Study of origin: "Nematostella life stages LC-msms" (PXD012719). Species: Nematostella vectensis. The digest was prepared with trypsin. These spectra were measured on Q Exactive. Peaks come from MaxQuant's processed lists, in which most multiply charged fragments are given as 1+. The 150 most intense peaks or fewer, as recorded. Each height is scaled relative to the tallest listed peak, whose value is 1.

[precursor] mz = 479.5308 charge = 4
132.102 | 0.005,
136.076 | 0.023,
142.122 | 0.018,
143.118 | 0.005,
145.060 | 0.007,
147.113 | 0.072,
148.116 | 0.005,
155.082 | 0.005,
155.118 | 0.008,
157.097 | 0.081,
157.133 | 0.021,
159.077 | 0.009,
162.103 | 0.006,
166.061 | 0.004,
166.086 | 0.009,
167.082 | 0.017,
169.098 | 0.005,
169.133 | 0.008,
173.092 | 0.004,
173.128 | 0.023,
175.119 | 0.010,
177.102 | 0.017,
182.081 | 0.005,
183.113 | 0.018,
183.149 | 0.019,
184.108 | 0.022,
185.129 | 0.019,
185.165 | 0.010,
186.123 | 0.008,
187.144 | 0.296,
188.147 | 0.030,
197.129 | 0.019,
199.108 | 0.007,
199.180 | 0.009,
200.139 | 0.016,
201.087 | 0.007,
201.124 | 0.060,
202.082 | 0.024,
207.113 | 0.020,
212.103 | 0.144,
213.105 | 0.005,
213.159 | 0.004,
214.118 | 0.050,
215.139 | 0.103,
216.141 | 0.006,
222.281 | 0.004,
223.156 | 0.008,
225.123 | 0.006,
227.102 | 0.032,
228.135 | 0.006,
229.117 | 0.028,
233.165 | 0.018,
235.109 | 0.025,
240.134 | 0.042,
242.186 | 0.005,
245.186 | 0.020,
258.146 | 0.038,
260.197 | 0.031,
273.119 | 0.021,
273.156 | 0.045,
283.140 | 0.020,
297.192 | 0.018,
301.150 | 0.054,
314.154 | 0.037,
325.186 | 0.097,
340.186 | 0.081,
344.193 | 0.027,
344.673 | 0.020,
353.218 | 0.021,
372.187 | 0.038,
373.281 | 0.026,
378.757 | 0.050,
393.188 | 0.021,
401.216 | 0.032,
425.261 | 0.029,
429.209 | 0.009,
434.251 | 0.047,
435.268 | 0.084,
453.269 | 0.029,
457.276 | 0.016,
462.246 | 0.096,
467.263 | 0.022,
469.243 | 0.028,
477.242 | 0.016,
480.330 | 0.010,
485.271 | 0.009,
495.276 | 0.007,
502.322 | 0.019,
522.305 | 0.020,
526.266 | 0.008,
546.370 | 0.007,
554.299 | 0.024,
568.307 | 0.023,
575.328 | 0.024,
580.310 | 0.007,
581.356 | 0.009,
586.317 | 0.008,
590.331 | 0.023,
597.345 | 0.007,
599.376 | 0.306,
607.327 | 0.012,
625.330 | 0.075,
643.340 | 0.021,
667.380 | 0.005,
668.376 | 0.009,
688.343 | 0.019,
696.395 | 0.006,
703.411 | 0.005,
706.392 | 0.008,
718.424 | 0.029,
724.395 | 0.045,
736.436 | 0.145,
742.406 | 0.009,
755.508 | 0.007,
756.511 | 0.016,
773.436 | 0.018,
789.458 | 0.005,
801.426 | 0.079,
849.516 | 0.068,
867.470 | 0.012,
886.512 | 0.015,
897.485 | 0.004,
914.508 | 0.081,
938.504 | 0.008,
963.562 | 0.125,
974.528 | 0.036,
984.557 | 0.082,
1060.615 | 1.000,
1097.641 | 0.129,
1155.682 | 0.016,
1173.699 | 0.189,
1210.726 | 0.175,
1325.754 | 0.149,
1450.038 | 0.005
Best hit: GVTIASGGVLPNIHPELLK - 0.99
Calculated monoisotopic mass: 1914.0938 Da | Share of listed intensity explained: 66% | Bond coverage: 14 of 18 | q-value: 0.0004
Assignments: 1060.615: y9; 599.376: y5; 187.144: y3++; 1173.699: y10; 736.436: y6; 212.103: int(PN); 963.562: y8; 215.139: int(TI); 325.186: int(LPN); 462.246: int(PNIH); 157.097: b2; 340.186: int(PEL); 625.330: b8-H2O; 147.113: y1; 849.516: y7; 201.124: int(VT); 301.150: int(SGGV); 214.118: int(GGV); 724.395: b9-H2O; 240.134: b3-H2O; 258.146: b3; 227.102: int(PE); 260.197: y2; 453.269: int(PELL); 425.261: y7++; 718.424: y6-H2O; 373.281: y3; 202.082: int(SGG); 173.128: int(VT-CO); 568.307: b7-H2O; 184.108: int(PN-CO); 643.340: b8; 353.218: b4-H2O; 273.119: int(ASGG); 157.133: int(IA-CO); 502.322: y4; 197.129: int(TI-H2O); 185.129: int(IA); 688.343: int(PNIHPE); 183.113: int(VT-H2O); 200.139: int(NI-CO); 1155.682: y10-H2O; 477.242: int(IHPE); 185.165: int(VL-CO); 742.406: b9; 159.077: int(AS); 586.317: b7; 145.060: int(SG); 199.108: int(PE-CO); 228.135: int(NI); 216.141: int(TI) isotope; 213.105: int(PN) isotope; 242.186: y2-H2O; 148.116: y1 isotope; 213.159: int(VL)